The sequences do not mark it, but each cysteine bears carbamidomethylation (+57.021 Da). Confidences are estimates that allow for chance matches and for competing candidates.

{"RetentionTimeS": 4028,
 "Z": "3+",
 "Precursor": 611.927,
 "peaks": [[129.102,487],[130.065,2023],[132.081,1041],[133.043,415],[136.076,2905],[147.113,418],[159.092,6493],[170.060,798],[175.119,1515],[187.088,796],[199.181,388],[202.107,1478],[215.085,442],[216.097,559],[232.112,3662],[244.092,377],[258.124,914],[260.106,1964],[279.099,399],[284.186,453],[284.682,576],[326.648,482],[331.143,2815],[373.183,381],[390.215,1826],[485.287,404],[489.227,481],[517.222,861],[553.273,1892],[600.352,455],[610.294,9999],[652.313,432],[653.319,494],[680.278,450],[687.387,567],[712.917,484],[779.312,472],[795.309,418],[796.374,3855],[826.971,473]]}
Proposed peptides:
1. CVAWYDNEWGYSQR	0.99
Mods: only the fixed ones
Elemental formula: C82H108N22O25S
Calculated mass: 1832.7577 Da
Explained intensity: 72%
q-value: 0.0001
Source protein: Glyceraldehyde-3-phosphate dehydrogenase (GAP, D7FSU9)
Measured neutral mass: 1832.759 Da
Residues whose order the peaks leave open: C1-V2, Y5-D6, N7-E8, Y11-Q13
Ions assigned: 133.043 a1; 136.076 imm(Y); 159.092 imm(W); 175.119 y1; 216.097 internal SQ; 232.112 a2; 244.092 internal NE; 258.124 internal AW; 260.106 b2; 279.099 internal YD; 331.143 b3; 373.183 y3-NH3; 489.227 a4; 517.222 b4; 553.273 y4; 610.294 y5; 795.309 b6; 796.374 y6

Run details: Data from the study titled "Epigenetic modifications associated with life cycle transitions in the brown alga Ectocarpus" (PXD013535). The biological material was derived from Ectocarpus siliculosus. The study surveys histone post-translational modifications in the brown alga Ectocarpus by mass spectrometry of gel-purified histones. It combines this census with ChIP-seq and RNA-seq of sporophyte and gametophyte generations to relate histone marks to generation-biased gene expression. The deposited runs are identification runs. Experimental condition: strain: Ec32; material: histones from isolated nuclei; extract: acid-extracted histones, SDS-PAGE gel band, protease digest. The protease used was trypsin. Which instrument and fragmentation? Q Exactive HF-X and HCD.